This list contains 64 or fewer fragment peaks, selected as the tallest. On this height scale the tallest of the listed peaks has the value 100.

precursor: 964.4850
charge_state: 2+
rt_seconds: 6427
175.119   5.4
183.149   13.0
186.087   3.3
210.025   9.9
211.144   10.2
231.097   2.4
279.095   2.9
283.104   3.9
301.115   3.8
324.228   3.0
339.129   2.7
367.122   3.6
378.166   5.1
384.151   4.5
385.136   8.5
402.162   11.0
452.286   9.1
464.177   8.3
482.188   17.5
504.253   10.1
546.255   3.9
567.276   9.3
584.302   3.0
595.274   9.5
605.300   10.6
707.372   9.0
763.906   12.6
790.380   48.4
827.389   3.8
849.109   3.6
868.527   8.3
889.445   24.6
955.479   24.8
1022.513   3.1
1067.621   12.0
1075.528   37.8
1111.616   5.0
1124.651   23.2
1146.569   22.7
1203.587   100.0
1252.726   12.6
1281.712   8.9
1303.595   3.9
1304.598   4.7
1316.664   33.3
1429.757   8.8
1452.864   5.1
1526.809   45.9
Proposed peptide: QGDTPLLGAWVGQTGSGQR (confidence 99%)
Chemical formula: C82H130N26O28
Calculated mass: 1926.9548 Da
Error: +0.3 ppm
Bond coverage: 13 of 18
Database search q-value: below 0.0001
Species: Pseudomonas aeruginosa
Precursor neutral mass: 1926.955 Da
Order not fixed by the main ion series: Q1-G2, G12-Q13, G15-Q18
Ions assigned:
y1 175.119
internal PL-CO 183.149
b2 186.087
internal PL 211.144
b3-H2O 283.104
b3 301.115
internal PLL 324.228
b4-H2O 384.151
b4-NH3 385.136
b4 402.162
internal PLLGA 452.286
b5-NH3 482.188
y5 504.253
b6-NH3 595.274
y6 605.300
b7-H2O 707.372
y15(2+) 763.906
y8 790.380
y9 889.445
precursor-H2O(2+) 955.479
y10 1075.528
y11 1146.569
y12 1203.587
y13 1316.664
y14 1429.757
y15 1526.809

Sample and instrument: Origin (species): Pseudomonas aeruginosa PAO1. Recorded for this sample: strain: PAO1; material: cell lysate; medium: iron-starvation medium. The peptides result from digestion with trypsin. Instrument used: Q Exactive.